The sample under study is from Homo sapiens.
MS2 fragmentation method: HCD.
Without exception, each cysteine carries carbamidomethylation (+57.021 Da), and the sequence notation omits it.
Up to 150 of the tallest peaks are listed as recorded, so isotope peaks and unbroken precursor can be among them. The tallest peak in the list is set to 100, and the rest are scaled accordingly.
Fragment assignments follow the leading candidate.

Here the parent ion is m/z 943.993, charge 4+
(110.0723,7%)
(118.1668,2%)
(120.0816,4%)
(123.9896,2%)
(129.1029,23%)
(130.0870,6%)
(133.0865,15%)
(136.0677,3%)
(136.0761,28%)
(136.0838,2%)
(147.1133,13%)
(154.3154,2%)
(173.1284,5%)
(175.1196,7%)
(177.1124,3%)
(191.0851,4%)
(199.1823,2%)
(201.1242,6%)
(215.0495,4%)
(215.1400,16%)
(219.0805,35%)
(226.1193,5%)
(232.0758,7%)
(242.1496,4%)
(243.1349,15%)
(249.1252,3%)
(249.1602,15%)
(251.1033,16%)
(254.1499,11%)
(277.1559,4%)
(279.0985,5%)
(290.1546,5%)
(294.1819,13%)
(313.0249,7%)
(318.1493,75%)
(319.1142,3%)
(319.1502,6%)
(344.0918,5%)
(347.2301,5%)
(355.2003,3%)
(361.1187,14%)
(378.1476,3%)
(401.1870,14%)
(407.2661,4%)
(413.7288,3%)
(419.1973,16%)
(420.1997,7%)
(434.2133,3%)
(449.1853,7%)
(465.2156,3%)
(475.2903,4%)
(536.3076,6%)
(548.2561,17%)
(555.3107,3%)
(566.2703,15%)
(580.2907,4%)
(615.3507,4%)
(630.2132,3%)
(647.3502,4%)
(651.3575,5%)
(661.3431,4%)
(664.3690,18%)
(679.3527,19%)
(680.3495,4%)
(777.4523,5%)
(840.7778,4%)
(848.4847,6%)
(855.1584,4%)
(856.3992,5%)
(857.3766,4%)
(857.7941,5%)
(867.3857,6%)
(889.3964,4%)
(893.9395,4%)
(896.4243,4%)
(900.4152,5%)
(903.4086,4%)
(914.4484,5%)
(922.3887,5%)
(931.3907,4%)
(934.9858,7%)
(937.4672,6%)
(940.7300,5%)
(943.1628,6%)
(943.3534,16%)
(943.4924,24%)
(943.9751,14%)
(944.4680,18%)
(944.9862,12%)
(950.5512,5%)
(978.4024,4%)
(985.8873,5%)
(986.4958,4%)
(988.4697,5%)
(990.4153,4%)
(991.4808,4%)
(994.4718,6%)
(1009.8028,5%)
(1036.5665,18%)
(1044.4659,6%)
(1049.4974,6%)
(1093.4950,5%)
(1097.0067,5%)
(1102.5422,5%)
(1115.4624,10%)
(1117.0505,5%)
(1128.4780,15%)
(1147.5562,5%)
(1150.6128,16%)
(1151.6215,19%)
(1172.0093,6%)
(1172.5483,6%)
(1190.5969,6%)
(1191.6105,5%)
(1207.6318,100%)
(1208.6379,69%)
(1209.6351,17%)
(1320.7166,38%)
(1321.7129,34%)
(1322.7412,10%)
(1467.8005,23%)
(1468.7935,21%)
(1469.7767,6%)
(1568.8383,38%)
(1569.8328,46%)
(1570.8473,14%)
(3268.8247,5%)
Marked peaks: 147.1133 y1 +K | 294.1819 y2 +F | 407.2661 y3 +L | 536.3076 y4 +E | 664.3690 y5 +Q | 777.4523 y6 +I | 848.4847 y7 +A | 1036.5665 y9 +ST | 1150.6128 y10 +N | 1207.6318 y11 +G | 1320.7166 y12 +I | 1467.8005 y13 +F | 1568.8383 y14 +T | 129.1029 y1-H2O | 130.0870 y1-NH3 | 277.1559 y2-NH3 | 1190.5969 y11-NH3 | 679.3527 b6-H2O | 120.0816 immonium F | 1151.6215 y10 isotope | 1191.6105 y11-NH3 isotope | 1208.6379 y11 isotope | 1209.6351 y11 2nd isotope | 1321.7129 y12 isotope | 1468.7935 y13 isotope | 1569.8328 y14 isotope | 1570.8473 y14 2nd isotope
Suggested sequence: (+43.01)-PNNVKTAVCDIPPRGLKMAVTFIGNSTAIQELFK, 90%
Calculated mass: 3771.9804 Da
Share of listed intensity explained: 43%
Bond coverage: 13 of 33
Source protein: Tubulin beta chain (TUBB, P07437)
Taxon: Homo sapiens
Precursor neutral mass: 3771.943 Da
Order taken from the database: P1-V20, S26-T27